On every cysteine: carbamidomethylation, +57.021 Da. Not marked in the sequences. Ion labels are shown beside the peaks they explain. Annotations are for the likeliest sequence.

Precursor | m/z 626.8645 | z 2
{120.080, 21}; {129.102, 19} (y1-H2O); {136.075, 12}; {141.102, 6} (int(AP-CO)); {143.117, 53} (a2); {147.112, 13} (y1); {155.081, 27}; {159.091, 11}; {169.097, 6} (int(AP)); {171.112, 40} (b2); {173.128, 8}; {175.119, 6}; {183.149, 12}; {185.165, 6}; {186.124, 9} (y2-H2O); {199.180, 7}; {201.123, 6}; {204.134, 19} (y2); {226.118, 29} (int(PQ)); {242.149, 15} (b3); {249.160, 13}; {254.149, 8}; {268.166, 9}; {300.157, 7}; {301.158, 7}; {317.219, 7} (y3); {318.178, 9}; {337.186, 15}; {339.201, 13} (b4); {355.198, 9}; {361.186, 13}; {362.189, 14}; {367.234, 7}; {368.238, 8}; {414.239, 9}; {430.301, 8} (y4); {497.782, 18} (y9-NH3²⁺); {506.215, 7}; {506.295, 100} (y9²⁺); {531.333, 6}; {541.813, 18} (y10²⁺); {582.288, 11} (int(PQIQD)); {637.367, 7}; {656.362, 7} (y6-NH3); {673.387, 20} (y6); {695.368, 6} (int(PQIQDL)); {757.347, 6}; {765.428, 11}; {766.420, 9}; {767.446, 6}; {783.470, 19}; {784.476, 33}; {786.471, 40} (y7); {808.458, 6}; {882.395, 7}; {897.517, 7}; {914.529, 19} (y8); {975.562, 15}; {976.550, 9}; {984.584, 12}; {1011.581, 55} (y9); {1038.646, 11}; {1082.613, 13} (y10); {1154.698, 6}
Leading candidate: GIAPQIQDLLGK
Confidence: 0.99
Not ruled out: none
Modifications: none; Backbone bonds with an ion: 9 of 11; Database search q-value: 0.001; Species: Homo sapiens; Measured neutral mass: 1251.714 Da; Order taken from the database: G1-I2, Q7-D8

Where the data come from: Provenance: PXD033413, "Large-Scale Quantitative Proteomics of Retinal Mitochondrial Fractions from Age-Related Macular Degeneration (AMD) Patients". The sample comes from Homo sapiens. The sample: material: retinal pigment epithelium, organelle-enriched fraction; clinical group: no AMD (Minnesota Grading System stage 1). Protein cleavage by trypsin. Run on Orbitrap Fusion Lumos.